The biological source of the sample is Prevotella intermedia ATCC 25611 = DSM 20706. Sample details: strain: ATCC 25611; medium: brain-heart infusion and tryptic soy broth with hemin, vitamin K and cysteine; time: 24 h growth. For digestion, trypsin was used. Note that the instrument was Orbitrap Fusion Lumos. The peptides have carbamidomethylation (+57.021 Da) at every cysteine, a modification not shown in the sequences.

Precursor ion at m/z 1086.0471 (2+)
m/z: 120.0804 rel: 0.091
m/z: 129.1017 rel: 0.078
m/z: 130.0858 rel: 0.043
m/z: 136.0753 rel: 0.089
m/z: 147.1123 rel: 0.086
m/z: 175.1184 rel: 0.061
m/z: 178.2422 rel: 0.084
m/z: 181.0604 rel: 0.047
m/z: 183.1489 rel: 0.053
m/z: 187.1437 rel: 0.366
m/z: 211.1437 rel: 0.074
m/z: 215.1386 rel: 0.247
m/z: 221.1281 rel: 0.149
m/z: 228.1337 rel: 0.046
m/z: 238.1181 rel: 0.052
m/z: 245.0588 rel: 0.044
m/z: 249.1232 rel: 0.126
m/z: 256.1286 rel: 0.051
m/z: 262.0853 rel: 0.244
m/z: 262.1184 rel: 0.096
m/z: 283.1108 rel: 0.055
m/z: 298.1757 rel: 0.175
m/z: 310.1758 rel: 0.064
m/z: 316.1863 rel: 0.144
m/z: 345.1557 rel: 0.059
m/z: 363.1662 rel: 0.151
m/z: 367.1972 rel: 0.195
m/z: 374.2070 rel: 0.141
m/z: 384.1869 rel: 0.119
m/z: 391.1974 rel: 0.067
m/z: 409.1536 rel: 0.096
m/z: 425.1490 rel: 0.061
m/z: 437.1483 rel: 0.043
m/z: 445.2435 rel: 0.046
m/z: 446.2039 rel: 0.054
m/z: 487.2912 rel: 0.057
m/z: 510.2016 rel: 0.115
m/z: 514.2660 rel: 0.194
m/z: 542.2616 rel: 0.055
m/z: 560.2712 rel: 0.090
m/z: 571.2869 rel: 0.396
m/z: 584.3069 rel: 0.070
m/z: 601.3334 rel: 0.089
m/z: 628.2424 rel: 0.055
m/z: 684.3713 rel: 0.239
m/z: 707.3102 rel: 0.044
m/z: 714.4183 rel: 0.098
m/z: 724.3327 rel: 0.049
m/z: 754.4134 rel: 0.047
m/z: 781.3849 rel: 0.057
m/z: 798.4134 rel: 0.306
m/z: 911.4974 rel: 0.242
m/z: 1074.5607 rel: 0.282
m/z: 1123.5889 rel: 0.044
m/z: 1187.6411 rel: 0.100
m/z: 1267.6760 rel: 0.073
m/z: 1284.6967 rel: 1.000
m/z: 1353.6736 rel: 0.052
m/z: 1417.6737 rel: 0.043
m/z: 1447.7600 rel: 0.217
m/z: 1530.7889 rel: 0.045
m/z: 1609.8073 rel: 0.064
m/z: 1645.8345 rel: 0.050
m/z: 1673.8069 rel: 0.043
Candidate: TITFNM(ox)YPIYLNLGFGYK (99%)
Mods: oxidation on M6; Formula: C105H151N21O27S; Mass error: -0.6 ppm; Share of listed intensity explained: 86%; Precursor neutral mass: 2170.080 Da
Assignments: 147.1123 is y1+, 310.1758 is y2+, 367.1972 is y3+, 514.2660 is y4+, 571.2869 is y5+, 684.3713 is y6+, 798.4134 is y7+, 911.4974 is y8+, 1074.5607 is y9+, 1187.6411 is y10+, 1284.6967 is y11+, 1447.7600 is y12+, 215.1386 is b2+, 316.1863 is b3+, 724.3327 is b6+, 129.1017 is y1-H2O+, 130.0858 is y1-NH3+, 781.3849 is y7-NH3+, 1267.6760 is y11-NH3+, 1530.7889 is y13-CH4SO+, 298.1757 is b3-H2O+, 445.2435 is b4-H2O+, 560.2712 is b5-NH3+, 707.3102 is b6-NH3+, 187.1437 is a2+, 183.1489 is int PI-CO, 211.1437 is int PI, 221.1281 is int TF-CO, 228.1337 is int LN, 249.1232 is int TF, 262.0853 is int NM(ox), 262.1184 is int FN, 345.1557 is int TFN-H2O, 363.1662 is int TFN, 374.2070 is int YPI, 391.1974 is int YLN, 409.1536 is int FNM(ox), 425.1490 is int NM(ox)Y, 487.2912 is int PIYL, 510.2016 is int TFNM(ox), 601.3334 is int PIYLN, 714.4183 is int PIYLNL, 120.0804 is imm. F, 136.0753 is imm. Y